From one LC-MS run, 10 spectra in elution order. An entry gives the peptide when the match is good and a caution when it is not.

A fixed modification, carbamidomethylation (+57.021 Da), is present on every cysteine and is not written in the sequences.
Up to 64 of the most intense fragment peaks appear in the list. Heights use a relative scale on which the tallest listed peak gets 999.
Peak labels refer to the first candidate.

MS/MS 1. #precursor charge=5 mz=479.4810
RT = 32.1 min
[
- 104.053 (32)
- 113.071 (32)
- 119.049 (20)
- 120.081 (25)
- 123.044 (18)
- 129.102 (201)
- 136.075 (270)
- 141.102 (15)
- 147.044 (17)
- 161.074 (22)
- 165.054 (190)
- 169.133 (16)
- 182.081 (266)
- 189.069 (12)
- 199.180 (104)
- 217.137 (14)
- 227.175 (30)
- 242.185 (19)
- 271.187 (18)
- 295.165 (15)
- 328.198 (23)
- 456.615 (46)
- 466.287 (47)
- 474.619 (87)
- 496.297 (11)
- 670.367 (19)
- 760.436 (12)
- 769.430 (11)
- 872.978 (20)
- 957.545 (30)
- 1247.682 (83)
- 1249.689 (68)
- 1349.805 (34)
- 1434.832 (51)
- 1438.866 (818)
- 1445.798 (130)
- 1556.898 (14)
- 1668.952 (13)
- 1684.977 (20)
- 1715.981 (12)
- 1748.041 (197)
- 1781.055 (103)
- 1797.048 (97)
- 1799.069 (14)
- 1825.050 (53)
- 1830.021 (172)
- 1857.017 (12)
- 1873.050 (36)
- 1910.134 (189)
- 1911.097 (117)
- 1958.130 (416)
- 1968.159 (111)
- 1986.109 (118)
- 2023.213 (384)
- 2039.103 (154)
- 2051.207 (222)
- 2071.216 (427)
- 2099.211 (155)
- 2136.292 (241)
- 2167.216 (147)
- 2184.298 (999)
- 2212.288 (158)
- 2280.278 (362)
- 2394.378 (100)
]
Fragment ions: 104.053 -> immonium M; 120.081 -> immonium F; 136.075 -> immonium Y; 169.133 -> b3-H2O²⁺; 182.081 -> y1; 199.180 -> a2; 227.175 -> b2; 295.165 -> y2; 1968.159 -> b17; 2039.103 -> y17; 2071.216 -> a18; 2099.211 -> b18; 2167.216 -> y18; 2184.298 -> a19; 2212.288 -> b19; 2280.278 -> y19
Ranking:
- ILKNFEKLKKPRGETKGMIY, probability 0.90
PTMs: none
Formula: C110H185N29O28S
Precursor error: +0.9 ppm
Bonds covered: 6 of 19
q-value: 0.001
Protein: Proteasome activator complex subunit 1 (PSME1, Q06323)
Neutral mass: 2392.369 Da

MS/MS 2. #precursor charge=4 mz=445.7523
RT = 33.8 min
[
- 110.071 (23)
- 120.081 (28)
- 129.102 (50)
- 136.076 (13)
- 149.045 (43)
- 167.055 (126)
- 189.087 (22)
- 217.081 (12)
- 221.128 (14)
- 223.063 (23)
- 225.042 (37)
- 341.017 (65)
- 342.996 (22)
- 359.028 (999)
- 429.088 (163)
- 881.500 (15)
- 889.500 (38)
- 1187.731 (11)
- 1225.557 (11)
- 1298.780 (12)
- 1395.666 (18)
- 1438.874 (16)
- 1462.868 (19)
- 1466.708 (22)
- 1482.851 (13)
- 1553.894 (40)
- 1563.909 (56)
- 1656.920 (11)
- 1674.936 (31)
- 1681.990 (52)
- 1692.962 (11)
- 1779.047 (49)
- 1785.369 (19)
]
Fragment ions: 120.081 -> immonium F; 189.087 -> a2; 217.081 -> b2; 1187.731 -> y10; 1298.780 -> y11-NH3; 1462.868 -> y12; 1563.909 -> y13; 1656.920 -> b14-H2O; 1674.936 -> b14; 1692.962 -> y14
Ranking:
- SETFQKVKEKLKIDS, probability 0.90
PTMs: none
Formula: C79H134N20O26
Precursor error: +1.3 ppm
Bonds covered: 5 of 14
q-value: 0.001
Protein: Apolipoprotein C-I (APOC1, P02654)
Neutral mass: 1778.980 Da

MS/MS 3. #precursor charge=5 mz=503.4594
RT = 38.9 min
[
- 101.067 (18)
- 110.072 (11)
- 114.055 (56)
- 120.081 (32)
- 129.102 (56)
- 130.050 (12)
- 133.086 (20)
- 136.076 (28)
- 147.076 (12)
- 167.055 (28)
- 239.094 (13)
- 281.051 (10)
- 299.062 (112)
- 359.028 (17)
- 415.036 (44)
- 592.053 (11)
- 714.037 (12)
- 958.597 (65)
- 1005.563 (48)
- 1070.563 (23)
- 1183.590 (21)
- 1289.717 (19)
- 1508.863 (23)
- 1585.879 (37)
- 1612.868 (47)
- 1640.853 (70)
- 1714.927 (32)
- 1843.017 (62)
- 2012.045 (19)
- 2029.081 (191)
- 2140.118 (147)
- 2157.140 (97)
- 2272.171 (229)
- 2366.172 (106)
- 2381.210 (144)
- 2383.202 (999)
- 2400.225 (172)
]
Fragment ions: 114.055 -> b1; 958.597 -> y7; 1070.563 -> y17-NH3²⁺; 1585.879 -> y12; 1714.927 -> y13; 1843.017 -> y14; 2012.045 -> y16-NH3; 2029.081 -> y16; 2140.118 -> y17-NH3; 2157.140 -> y17; 2272.171 -> y18; 2383.202 -> y19-NH3; 2400.225 -> y19
Ranking:
- (+42.01)-AQDQGEKENPMRELRIRKLC, probability 0.90
PTMs: acetylation on the N-terminus
Formula: C103H177N35O34S2
Precursor error: -1.3 ppm
Bonds covered: 8 of 19
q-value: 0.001
Protein: Large ribosomal subunit protein uL5 (RPL11, P62913)
Neutral mass: 2512.261 Da

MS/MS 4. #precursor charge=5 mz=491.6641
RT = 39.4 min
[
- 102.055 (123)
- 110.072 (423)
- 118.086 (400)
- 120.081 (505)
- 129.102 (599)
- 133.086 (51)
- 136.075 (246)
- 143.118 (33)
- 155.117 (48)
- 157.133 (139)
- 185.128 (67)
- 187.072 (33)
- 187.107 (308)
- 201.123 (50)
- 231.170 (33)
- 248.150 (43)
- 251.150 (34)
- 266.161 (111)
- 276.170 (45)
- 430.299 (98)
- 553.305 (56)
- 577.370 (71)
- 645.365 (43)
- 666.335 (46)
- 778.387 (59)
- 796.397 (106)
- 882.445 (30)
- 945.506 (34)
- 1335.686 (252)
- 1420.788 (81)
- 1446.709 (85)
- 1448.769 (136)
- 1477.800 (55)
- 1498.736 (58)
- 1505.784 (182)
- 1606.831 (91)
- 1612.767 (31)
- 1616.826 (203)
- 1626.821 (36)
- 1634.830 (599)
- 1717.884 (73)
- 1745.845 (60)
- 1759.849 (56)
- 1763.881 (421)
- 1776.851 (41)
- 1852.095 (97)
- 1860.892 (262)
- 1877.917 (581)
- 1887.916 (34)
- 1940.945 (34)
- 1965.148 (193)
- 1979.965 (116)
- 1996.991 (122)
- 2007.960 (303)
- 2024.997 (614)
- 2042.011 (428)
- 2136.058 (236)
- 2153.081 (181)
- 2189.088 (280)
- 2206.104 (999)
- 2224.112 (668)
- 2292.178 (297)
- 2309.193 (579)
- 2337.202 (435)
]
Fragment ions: 102.055 -> immonium E; 110.072 -> immonium H; 118.086 -> y1; 120.081 -> immonium F; 157.133 -> internal AL-CO; 185.128 -> internal AL; 187.072 -> internal GE; 231.170 -> y2; 248.150 -> b2-H2O; 266.161 -> b2; 276.170 -> internal FK; 430.299 -> y4; 577.370 -> y5; 882.445 -> b15²⁺; 945.506 -> b8; 1335.686 -> b11; 1448.769 -> b12; 1477.800 -> a13; 1505.784 -> b13; 1606.831 -> a14; 1616.826 -> b14-H2O; 1634.830 -> b14; 1745.845 -> b15-H2O; 1763.881 -> b15; 1860.892 -> b16-NH3; 1877.917 -> b16; 1996.991 -> a17; 2007.960 -> b17-NH3; 2024.997 -> b17; 2136.058 -> b18-NH3; 2153.081 -> b18; 2206.104 -> b19-H2O; 2224.112 -> b19; 2309.193 -> a20; 2337.202 -> b20
Ranking:
- HKSEVAHRFKDLGEENFKALV, probability 0.95
PTMs: none
Formula: C110H172N32O32
Precursor error: +1.0 ppm
Bonds covered: 12 of 20
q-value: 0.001
Protein: Albumin (ALB, P02768)
Neutral mass: 2453.284 Da

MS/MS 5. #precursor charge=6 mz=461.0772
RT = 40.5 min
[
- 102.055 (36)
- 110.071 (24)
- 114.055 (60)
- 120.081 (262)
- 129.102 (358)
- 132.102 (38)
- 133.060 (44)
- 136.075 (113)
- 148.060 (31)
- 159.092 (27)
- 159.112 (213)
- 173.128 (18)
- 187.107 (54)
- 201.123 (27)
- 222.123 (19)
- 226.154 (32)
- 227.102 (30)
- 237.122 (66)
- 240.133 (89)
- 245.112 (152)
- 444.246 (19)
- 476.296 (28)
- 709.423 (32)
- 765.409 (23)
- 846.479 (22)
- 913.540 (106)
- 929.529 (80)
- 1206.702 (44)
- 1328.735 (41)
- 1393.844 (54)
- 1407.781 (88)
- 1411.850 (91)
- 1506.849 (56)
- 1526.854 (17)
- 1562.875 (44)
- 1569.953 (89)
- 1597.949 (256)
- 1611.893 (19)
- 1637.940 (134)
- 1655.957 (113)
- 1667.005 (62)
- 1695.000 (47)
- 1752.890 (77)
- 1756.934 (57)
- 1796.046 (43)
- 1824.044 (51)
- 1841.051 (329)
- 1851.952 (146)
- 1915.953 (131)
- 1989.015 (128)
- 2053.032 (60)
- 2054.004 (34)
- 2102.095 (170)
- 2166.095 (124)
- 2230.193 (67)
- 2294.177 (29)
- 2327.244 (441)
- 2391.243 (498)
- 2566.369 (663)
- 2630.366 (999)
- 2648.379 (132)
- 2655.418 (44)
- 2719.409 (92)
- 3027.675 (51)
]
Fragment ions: 102.055 -> immonium E; 110.071 -> immonium H; 114.055 -> b1; 120.081 -> immonium F; 132.102 -> y1; 136.075 -> immonium Y; 159.092 -> immonium W; 476.296 -> internal PKLH; 709.423 -> b6; 765.409 -> y18³⁺; 846.479 -> b7; 1752.890 -> y14; 1851.952 -> y15-CH4SO; 1915.953 -> y15; 1989.015 -> y16-CH4SO; 2102.095 -> y17-CH4SO; 2166.095 -> y17; 2230.193 -> y18-CH4SO; 2294.177 -> y18; 2327.244 -> y19-CH4SO; 2391.243 -> y19; 2648.379 -> y21
Ranking:
- (+42.01)-AEKPKLHYFNARGRM(+15.99)ESTRWLL, probability 0.90
PTMs: acetylation on the N-terminus and oxidation on M15
Formula: C124H193N37O33S
Precursor error: -3.1 ppm
Bonds covered: 8 of 21
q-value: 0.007
Protein: Glutathione S-transferase A1 (GSTA1, P08263)
Neutral mass: 2760.420 Da

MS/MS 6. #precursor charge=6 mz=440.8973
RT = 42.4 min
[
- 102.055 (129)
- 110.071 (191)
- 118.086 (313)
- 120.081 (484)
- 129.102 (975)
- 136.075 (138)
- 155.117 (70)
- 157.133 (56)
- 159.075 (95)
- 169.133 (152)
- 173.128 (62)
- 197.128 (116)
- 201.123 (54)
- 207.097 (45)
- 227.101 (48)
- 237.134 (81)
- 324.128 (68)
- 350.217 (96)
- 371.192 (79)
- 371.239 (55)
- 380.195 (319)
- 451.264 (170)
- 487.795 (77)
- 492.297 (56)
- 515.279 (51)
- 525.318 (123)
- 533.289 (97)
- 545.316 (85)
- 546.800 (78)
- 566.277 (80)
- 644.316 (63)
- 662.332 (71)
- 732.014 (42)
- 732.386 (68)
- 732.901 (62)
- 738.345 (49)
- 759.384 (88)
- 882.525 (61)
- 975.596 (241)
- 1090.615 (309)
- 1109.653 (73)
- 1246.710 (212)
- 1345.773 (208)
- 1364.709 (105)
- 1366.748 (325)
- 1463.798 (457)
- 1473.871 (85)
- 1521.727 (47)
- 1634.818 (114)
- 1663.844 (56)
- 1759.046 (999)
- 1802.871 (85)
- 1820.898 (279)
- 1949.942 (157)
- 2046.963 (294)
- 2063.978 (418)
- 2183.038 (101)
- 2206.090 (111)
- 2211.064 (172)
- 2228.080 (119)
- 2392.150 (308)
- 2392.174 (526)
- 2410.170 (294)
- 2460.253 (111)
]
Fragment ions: 102.055 -> immonium E; 110.071 -> immonium H; 118.086 -> y1; 120.081 -> immonium F; 159.075 -> a2; 324.128 -> b3; 566.277 -> b10²⁺; 1521.727 -> b13; 1634.818 -> b14; 1802.871 -> b16-H2O; 1820.898 -> b16; 1949.942 -> b17; 2046.963 -> b18-NH3; 2063.978 -> b18; 2183.038 -> a19; 2211.064 -> b19; 2392.174 -> b21-H2O; 2410.170 -> b21
Ranking:
- DAHKSEVAHRFKDLGEENFKALV, probability 0.90
PTMs: none
Formula: C117H182N34O36
Precursor error: -2.1 ppm
Bonds covered: 10 of 22
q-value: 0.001
Protein: Albumin (ALB, P02768)
Neutral mass: 2639.340 Da

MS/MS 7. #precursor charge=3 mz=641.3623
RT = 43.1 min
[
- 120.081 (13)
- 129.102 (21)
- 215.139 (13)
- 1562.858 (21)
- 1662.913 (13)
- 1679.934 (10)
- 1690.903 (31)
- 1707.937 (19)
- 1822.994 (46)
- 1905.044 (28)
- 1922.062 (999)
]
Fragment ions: 215.139 -> y2; 1562.858 -> b16-NH3; 1679.934 -> a17; 1690.903 -> b17-NH3; 1707.937 -> b17; 1922.062 -> precursor
Ranking:
- (+42.01)-AASAARGAAALRRSINQPV, probability 0.60
Neutral mass: 1921.065 Da

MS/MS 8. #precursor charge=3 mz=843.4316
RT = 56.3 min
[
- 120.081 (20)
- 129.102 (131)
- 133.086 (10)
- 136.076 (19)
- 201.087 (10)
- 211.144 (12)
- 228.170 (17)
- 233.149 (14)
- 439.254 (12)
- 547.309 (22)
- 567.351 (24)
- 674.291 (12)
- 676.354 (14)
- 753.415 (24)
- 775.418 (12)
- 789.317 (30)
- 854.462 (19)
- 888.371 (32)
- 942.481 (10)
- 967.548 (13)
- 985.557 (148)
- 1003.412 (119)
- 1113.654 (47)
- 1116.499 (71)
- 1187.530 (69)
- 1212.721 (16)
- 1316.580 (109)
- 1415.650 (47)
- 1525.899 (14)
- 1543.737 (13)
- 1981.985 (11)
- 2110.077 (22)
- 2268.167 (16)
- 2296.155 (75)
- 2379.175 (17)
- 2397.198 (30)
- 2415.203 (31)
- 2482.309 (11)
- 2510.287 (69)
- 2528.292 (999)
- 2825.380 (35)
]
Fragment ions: 233.149 -> y2; 439.254 -> internal PLVE; 547.309 -> y5; 567.351 -> internal PLVEK; 674.291 -> b5; 676.354 -> y6; 775.418 -> y7; 789.317 -> b6; 967.548 -> y9-H2O; 985.557 -> y9; 1003.412 -> b8; 1113.654 -> y10; 1116.499 -> b9; 1187.530 -> b10; 1212.721 -> y11; 1316.580 -> b11; 1415.650 -> b12; 1525.899 -> y14; 1543.737 -> b13; 1981.985 -> b17; 2110.077 -> b18; 2268.167 -> a20; 2296.155 -> b20; 2379.175 -> b21-H2O; 2397.198 -> b21; 2528.292 -> precursor
Ranking:
- (+42.01)-SREMQDVDLAEVKPLVEKGETI, probability 0.99
PTMs: acetylation on the N-terminus
Formula: C108H182N28O39S
Precursor error: -4.3 ppm
Bonds covered: 14 of 21
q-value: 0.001
Protein: Protein NDRG1 (NDRG1, Q92597)
Neutral mass: 2527.273 Da

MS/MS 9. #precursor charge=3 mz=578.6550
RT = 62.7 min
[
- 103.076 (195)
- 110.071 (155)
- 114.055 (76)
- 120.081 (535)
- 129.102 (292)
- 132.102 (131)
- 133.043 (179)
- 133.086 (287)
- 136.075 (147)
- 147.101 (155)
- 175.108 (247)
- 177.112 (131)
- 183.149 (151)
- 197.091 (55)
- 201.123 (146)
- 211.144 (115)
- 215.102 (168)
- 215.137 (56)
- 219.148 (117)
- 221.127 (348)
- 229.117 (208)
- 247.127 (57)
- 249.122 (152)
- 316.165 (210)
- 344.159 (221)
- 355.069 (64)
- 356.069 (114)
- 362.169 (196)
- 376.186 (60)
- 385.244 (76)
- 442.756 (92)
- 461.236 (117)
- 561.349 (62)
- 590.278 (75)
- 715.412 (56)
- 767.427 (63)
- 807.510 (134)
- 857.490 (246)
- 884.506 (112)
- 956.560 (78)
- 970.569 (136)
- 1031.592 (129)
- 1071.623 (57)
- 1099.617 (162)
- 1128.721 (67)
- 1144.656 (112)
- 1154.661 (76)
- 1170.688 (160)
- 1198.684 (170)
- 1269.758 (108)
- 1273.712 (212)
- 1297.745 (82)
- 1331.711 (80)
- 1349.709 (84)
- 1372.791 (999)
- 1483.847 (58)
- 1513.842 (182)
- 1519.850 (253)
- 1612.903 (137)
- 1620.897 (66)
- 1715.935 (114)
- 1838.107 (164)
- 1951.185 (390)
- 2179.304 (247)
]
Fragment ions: 114.055 -> b1; 120.081 -> immonium F; 175.108 -> y2; 197.091 -> b2-H2O; 215.102 -> b2; 344.159 -> b3-H2O; 362.169 -> b3; 376.186 -> internal FVE; 385.244 -> y4; 461.236 -> b4; 590.278 -> b5; 715.412 -> y7; 1031.592 -> y10; 1144.656 -> y11; 1273.712 -> y12; 1331.711 -> b12-H2O; 1349.709 -> b12; 1372.791 -> y13; 1519.850 -> y14; 1620.897 -> y15
Ranking:
- (+42.01)-ATFVELSTKAKMPIVG, probability 0.99
PTMs: acetylation on the N-terminus
Formula: C79H132N18O23S
Precursor error: -0.1 ppm
Bonds covered: 9 of 15
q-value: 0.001
Neutral mass: 1732.943 Da

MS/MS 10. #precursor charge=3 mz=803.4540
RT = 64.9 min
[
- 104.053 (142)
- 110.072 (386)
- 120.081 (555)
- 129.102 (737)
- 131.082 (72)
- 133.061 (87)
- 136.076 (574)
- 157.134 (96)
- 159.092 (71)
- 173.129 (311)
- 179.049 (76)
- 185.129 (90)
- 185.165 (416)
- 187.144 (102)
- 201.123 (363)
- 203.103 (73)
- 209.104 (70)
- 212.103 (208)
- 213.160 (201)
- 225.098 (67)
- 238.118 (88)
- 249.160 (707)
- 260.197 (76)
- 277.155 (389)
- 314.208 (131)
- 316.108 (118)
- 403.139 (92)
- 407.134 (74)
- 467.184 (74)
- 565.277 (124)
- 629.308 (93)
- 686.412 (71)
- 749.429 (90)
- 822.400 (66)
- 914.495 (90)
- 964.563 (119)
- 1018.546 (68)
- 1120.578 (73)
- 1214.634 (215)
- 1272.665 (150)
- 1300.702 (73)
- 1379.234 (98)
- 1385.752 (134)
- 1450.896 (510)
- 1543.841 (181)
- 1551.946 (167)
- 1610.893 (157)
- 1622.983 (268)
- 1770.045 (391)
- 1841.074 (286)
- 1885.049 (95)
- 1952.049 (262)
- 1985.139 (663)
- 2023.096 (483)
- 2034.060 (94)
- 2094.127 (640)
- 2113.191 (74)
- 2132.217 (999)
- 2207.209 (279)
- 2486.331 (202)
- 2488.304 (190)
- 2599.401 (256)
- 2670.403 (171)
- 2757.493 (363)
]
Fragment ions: 110.072 -> immonium H; 120.081 -> immonium F; 136.076 -> immonium Y; 185.165 -> internal LV-CO; 213.160 -> internal LV; 249.160 -> a2; 277.155 -> b2; 964.563 -> y17²⁺; 1450.896 -> y12; 1551.946 -> y13; 1622.983 -> y14; 1770.045 -> y15; 1841.074 -> y16; 1985.139 -> y18; 2132.217 -> y19
Ranking:
- LYFGSAFATPFLVVRHQLLKT, probability 0.90
PTMs: none
Formula: C117H178N28O27
Precursor error: -0.6 ppm
Bonds covered: 8 of 20
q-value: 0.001
Protein: Cytochrome c oxidase subunit 7C, mitochondrial (COX7C, P15954)
Neutral mass: 2407.340 Da

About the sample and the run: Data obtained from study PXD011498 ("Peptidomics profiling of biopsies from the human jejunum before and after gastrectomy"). The sample is from Homo sapiens. Biopsies were homogenised in 6 M guanidine HCl, proteins were precipitated with 80% acetonitrile, and peptides were cleaned by HLB micro-elution SPE, then reduced and alkylated. Nano/normal-flow LC-MS/MS ran on a Q Exactive Plus with data-dependent acquisition; peptides were identified in Peaks. The sample: material: jejunum biopsy tissue; extract: peptides, guanidine HCl homogenate, acetonitrile precipitation, HLB solid phase extraction, reduced and alkylated. The peptides went into the measurement without being digested by a protease.